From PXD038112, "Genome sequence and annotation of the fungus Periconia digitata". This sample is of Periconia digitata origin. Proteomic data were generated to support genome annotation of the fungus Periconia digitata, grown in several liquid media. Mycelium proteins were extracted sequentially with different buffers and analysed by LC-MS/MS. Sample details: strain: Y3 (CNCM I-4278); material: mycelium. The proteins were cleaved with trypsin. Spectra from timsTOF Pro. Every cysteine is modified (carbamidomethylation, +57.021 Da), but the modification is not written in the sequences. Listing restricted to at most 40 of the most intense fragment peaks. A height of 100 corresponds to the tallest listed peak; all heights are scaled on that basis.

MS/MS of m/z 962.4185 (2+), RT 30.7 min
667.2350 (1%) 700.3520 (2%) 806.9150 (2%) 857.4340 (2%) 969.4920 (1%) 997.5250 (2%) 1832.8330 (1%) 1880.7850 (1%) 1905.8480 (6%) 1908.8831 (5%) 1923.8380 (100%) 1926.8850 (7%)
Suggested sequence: CLYDDMEPSLHSLTDK
Match probability: 0.60
Neutral mass: 1922.822 Da
Annotation:
700.3520 y6
997.5250 y9 +PSL
667.2350 b5
1923.8380 prec